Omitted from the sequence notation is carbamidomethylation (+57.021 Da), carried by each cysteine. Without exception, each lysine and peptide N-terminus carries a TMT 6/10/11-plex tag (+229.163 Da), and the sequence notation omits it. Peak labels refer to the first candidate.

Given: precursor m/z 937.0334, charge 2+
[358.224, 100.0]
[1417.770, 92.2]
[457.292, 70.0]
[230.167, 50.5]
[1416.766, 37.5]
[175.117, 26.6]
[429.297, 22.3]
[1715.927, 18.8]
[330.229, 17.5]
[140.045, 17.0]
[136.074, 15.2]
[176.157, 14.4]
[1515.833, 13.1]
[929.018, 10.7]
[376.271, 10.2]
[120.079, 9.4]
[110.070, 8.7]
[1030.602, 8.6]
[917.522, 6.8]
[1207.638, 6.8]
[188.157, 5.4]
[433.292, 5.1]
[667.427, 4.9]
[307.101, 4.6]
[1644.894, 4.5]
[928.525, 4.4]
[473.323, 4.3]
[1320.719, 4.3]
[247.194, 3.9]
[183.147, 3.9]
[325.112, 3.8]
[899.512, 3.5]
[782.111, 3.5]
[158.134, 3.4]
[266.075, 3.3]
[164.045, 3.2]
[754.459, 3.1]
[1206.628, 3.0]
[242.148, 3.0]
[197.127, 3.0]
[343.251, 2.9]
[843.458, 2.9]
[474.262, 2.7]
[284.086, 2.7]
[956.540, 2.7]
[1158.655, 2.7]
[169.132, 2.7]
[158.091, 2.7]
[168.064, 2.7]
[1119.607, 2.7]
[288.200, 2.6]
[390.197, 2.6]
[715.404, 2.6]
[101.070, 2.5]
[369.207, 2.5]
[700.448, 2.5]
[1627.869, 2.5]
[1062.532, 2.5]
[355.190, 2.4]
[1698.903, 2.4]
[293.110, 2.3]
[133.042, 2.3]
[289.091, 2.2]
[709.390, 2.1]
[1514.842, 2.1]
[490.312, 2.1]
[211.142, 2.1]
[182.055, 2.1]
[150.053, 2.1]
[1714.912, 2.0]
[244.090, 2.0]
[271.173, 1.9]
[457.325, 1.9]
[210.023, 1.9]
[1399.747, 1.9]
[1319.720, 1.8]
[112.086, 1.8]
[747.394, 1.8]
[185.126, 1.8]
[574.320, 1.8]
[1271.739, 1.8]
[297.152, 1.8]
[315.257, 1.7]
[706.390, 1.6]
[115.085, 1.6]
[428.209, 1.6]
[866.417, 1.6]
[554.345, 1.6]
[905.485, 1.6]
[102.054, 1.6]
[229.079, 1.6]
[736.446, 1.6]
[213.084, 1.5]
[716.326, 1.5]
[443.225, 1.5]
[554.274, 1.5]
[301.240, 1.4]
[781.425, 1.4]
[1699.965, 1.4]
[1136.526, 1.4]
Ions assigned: 175.117 is y1 +R, 288.200 is y2 +I, 474.262 is y4 +DA, 715.404 is y6 +LQ, 843.458 is y7 +Q, 956.540 is y8 +I, 1119.607 is y9 +Y, 1206.628 is y10 +S, 1319.720 is y11 +L, 1416.766 is y12 +P, 1515.833 is y13 +V, 358.224 is b1 +Q, 457.292 is b2 +V, 554.345 is b3 +P, 667.427 is b4 +L, 754.459 is b5 +S, 917.522 is b6 +Y, 1030.602 is b7 +I, 1158.655 is b8 +Q, 1271.739 is b9 +L, 1514.842 is b11 +QD, 158.091 is y1-NH3, 271.173 is y2-NH3, 1399.747 is y12-NH3, 736.446 is b5-H2O, 899.512 is b6-H2O, 330.229 is a1, 429.297 is a2, 928.525 is precursor-NH3^2, 169.132 is int(VP-CO), 183.147 is int(PL-CO), 185.126 is int(AI), 197.127 is int(VP), 211.142 is int(PL), 242.148 is int(IQ), 244.090 is int(QD), 428.209 is int(LQDA), 574.320 is int(PLSYI), 101.070 is immonium Q, 112.086 is immonium R-NH3, 136.074 is immonium Y, 230.167 is whole tag
Ranked matches:
- QVPLSYIQLQDAIR - 0.99
Monoisotopic mass: 1872.0672 Da
Precursor mass error: -8.0 ppm
Intensity explained: 59%
Bonds covered: 13 of 13
Protein: non-specific serine/threonine protein kinase (NEMVEDRAFT_v1g135193, A7SWE1)
Residues: 441-454
Species: Nematostella vectensis
Measured neutral mass: 1872.052 Da
Residues whose order the peaks leave open: none

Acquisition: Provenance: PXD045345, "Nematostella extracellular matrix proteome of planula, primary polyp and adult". The sample was obtained from Nematostella vectensis. The sample: material: decellularized mesoglea (extracellular matrix). Protein cleavage by trypsin. Measurements were performed with Q Exactive as the instrument.